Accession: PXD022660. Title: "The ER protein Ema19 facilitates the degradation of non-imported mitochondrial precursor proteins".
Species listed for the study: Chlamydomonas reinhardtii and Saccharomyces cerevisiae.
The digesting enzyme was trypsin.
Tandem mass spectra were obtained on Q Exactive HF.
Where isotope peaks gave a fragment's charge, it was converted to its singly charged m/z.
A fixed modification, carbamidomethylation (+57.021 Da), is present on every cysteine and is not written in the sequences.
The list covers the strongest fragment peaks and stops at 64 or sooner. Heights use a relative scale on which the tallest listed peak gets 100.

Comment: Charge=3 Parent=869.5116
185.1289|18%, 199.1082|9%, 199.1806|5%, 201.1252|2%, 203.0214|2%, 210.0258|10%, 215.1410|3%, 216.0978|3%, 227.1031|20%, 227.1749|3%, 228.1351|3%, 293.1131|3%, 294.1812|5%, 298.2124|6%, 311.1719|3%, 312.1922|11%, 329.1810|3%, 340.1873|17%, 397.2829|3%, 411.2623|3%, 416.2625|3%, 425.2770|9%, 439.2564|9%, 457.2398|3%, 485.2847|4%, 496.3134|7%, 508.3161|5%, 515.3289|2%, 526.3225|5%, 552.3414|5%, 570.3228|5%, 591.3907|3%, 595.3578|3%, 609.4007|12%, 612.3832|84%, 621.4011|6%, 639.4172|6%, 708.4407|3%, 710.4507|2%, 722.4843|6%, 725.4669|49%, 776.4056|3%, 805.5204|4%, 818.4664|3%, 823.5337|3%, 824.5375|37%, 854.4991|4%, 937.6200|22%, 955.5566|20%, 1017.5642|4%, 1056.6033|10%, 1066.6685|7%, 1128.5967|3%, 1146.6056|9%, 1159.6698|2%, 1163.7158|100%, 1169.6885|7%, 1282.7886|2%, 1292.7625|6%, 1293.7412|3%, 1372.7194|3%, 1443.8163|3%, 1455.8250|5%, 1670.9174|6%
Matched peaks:
mz,ion
1163.7158,y10
612.3832,y5
725.4669,y6
824.5375,y7
937.6200,y8
227.1031,internal EP
185.1289,b2
340.1873,internal PEL
609.4007,b6
312.1922,internal IPT
439.2564,internal PELV
199.1082,internal PT
425.2770,internal IIPT
1066.6685,y9
496.3134,b5
722.4843,b7
298.2124,b3
1292.7625,y11
1670.9174,y14
199.1806,internal II-28
1455.8250,y12
294.1812,internal IPT-18
552.3414,internal PELVL
526.3225,internal PTLIT
805.5204,b8-18
293.1131,internal YE
311.1719,internal LSQ-18
227.1749,internal II
708.4407,y6-17
329.1810,internal LSQ
216.0978,internal SQ
823.5337,b8
1443.8163,b13
591.3907,b6-18
595.3578,y5-17
215.1410,internal TL
416.2625,y3
515.3289,y4
201.1252,internal LS
Putative peptide: AIIPTLITLSQYEPELVLPVLQR, probability 0.99
Formula: C122H204N28O34; Intensity explained: 80%; Cleavages seen: 17 of 22; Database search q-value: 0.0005; From protein: Pre-rRNA-processing protein RIX1 (RIX1, P38883); Species: Saccharomyces cerevisiae; Measured neutral mass: 2605.513 Da; Order not fixed by the main ion series: A1-I2, P4-T5, S10-Q11, L21-R23